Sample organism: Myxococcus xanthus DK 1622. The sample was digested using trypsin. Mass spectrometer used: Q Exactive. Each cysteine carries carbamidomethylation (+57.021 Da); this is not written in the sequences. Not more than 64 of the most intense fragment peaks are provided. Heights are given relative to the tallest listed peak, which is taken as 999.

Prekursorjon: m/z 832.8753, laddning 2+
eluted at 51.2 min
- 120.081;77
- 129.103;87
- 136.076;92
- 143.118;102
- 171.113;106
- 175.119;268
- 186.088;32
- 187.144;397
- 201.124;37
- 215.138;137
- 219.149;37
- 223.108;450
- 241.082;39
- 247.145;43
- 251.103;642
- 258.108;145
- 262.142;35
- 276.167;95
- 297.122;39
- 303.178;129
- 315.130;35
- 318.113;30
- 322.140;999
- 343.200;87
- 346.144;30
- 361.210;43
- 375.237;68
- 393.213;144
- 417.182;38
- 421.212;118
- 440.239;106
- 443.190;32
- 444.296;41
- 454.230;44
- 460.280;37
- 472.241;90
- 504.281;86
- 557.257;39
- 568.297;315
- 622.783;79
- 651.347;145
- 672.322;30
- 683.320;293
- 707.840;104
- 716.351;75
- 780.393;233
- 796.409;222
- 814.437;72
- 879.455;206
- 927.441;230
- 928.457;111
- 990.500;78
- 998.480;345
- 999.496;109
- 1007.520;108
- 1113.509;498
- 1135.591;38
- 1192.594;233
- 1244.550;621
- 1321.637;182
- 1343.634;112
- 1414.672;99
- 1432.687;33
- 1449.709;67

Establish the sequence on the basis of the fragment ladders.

Precursor (2+) at m/z 832.8753: neutral mass 1663.736 Da.

Starting from water plus a proton (19.018), the y series reads from the C-terminus:
y1 175.119: +156.101 = R
y2 303.178: +128.059 = Q
y3 440.239: +137.061 = H
y4 568.297: +128.058 = Q
y5 683.320: +115.023 = D
y6 796.409: +113.089 = L/I
y7 927.441: +131.032 = M
y8 998.480: +71.039 = A
y9 1113.509: +115.029 = D
y10 1244.550: +131.041 = M
y11 1343.634: +99.084 = V
y12 1414.672: +71.038 = A
What is left from the last y ion to MH+: 250.07 = a gap, left open

Reading the b ions from the N-terminus, with a proton (1.007) as the start:
b2 251.103: +250.096 = a gap consistent with S + Y
b3 322.140: +71.037 = A
b4 421.212: +99.072 = V

Partial sequence: [250.096]AVMDAMLDQHQR. Leu and Ile weigh the same, so both are written L.

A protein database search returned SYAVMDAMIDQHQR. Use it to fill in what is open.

- SY: calculated 250.095, observed 250.096
Whole peptide: calculated 1663.745 Da, measured 1663.736.

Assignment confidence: probable, 90%
Ion assignments: y1 175.119, y2 303.178, y3 440.239, y4 568.297, y5 683.320, y6 796.409, y7 927.441, y8 998.480, y9 1113.509, y9(2+) 557.257, y10 1244.550, y10(2+) 622.783, y11 1343.634, y11(2+) 672.322, y12 1414.672, y12(2+) 707.840, b2 251.103, b3 322.140, b4 421.212, a2 223.108, a4 393.213, int. AV-CO 143.118, int. AV 171.113, int. MDA 318.113, int. VMD 346.144, int. AVMD 417.182, Imm-Y 136.076
Likely co-fragmented peptide: TLQEGQQVEFEVTR (2+, m/z 832.42): b2 215.138, y2 276.167, b3 343.200, y3 375.237, b4 472.241, y4 504.281, y5 651.347, y6 780.393, y7 879.455, y8 1007.520, y10 1192.594, y11 1321.637